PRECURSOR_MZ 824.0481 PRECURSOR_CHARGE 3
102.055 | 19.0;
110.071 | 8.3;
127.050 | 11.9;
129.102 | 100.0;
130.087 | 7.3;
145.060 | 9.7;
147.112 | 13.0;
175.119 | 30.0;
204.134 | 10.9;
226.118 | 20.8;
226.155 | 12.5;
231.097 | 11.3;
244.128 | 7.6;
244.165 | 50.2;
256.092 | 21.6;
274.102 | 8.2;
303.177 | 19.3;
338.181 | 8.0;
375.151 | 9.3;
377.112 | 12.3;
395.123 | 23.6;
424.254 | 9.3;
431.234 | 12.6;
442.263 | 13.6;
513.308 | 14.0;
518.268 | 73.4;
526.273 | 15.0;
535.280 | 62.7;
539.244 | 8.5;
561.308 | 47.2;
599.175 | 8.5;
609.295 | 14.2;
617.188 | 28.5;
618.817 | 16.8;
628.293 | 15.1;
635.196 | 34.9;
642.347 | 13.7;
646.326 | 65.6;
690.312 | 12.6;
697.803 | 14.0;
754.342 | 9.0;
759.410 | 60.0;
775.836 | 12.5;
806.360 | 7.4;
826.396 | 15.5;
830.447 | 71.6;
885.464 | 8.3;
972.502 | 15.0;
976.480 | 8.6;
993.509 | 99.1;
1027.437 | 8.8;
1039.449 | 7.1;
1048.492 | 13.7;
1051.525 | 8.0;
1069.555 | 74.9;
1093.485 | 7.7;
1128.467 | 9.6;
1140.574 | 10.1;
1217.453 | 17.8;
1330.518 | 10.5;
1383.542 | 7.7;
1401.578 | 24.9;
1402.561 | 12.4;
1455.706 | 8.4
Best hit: GSETGSETHESDLAPSDKEAPTPK
Posterior probability: 99%
Modified residues: none
Formula: C101H160N28O44
Precursor mass error: +3.3 ppm
Backbone bonds with an ion: 15 of 23
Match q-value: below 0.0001
Protein match: Protein PRRC2A (PRRC2A, P48634)
Measured neutral mass: 2469.122 Da
Labelled peaks:
147.112	y1
244.165	y2
442.263	y4
513.308	y5
642.347	y6
885.464	y8
972.502	y9
1069.555	y10
535.280	y10(2+)
1140.574	y11
1455.706	y14
976.480	y18(2+)
1048.492	y20(2+)
145.060	b2
274.102	b3
375.151	b4
1217.453	b12
1330.518	b13
1401.578	b14
129.102	y1-H2O
130.087	y1-NH3
226.155	y2-H2O
424.254	y4-H2O
1051.525	y10-H2O
526.273	y10-H2O(2+)
618.817	y12-NH3(2+)
127.050	b2-H2O
256.092	b3-H2O
1383.542	b14-H2O
628.293	PSDKEA internal
102.055	imm(E)
110.071	imm(H)

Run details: The material is from Homo sapiens. Experimental condition: strain: VCaP; material: prostate cancer cell line. Proteins were digested with trypsin. Acquired on Q Exactive Plus with HCD.